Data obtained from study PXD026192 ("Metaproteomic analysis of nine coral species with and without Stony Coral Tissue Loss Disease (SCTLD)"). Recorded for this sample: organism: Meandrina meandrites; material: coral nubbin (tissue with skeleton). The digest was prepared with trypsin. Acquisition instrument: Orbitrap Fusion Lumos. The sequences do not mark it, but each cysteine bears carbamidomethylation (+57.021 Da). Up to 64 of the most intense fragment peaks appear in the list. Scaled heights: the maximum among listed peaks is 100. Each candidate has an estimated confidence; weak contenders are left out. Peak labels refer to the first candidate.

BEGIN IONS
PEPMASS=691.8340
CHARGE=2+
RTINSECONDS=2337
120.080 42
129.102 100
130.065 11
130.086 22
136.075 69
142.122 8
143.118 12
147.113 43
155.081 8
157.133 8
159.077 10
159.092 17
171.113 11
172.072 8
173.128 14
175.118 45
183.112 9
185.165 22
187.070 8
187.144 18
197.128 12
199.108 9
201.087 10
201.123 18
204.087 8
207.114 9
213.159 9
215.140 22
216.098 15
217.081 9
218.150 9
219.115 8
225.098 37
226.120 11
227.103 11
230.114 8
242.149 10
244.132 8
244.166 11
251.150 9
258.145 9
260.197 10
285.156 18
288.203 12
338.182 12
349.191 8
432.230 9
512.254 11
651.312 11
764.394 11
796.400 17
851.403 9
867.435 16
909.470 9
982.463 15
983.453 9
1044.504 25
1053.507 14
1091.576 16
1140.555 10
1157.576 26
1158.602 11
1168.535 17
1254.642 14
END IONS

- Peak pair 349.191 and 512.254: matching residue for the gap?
  The observed gap, 163.063, agrees with the residue mass of tyrosine (Y), 163.063.

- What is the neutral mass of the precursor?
  From (m/z − 1.00728) × 2 we get 1381.653 Da.

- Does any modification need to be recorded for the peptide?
  No, there is none to report.

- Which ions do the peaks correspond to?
  147.113 (y1), 349.191 (y3), 512.254 (y4), 796.400 (y7), 867.435 (y8), 982.463 (y9), 1053.507 (y10), 1168.535 (y11), 215.140 (b2), 129.102 (y1-18), 130.086 (y1-17), 197.128 (b2-18), 187.144 (a2), 285.156 (internal-GNL), 136.075 (Imm-Y)

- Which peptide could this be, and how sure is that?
  LTDADAGNLYAMK
Match probability: 0.98
Alternative assignments: none

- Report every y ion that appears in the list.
  y1, y3, y4, y7, y8, y9, y10 and y11.

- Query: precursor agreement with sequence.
  Since the calculated m/z is 691.8347, the error works out to -1.0 ppm.

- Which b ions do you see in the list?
  b2.

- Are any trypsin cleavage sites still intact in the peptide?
  None present.